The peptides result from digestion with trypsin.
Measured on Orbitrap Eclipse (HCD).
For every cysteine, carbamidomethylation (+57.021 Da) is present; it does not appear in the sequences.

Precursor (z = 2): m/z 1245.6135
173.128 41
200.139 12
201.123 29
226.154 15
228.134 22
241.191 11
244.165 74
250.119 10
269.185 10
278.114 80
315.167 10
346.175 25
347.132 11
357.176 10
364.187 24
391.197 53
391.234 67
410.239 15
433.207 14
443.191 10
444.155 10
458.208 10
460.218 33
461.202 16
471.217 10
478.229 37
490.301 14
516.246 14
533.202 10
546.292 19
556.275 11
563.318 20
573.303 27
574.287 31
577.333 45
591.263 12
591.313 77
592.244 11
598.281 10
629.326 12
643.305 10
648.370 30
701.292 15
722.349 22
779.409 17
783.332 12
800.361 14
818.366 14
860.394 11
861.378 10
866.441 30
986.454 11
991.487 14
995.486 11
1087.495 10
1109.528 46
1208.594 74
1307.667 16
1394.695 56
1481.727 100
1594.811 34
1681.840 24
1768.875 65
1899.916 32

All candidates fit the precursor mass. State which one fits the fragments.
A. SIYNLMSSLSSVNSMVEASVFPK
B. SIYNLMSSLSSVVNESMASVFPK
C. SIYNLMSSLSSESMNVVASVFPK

SIYNLMSSLSSVVNESMASVFPK, listed as B. Series b and y, matched ions: 18 for A, 22 for B and 17 for C.

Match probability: 99%
Annotation: 244.165 -> y2; 391.234 -> y3; 490.301 -> y4; 577.333 -> y5; 648.370 -> y6; 779.409 -> y7; 866.441 -> y8; 995.486 -> y9; 1109.528 -> y10; 1208.594 -> y11; 1307.667 -> y12; 1394.695 -> y13; 1481.727 -> y14; 1594.811 -> y15; 1681.840 -> y16; 1768.875 -> y17; 1899.916 -> y18; 201.123 -> b2; 364.187 -> b3; 478.229 -> b4; 591.313 -> b5; 722.349 -> b6; 226.154 -> y2-H2O; 346.175 -> b3-H2O; 460.218 -> b4-H2O; 461.202 -> b4-NH3; 573.303 -> b5-H2O; 574.287 -> b5-NH3; 991.487 -> b9-H2O; 173.128 -> a2; 563.318 -> a5; 200.139 -> NL-CO internal; 228.134 -> NL internal; 250.119 -> YN-CO internal; 278.114 -> YN internal; 391.197 -> IYN internal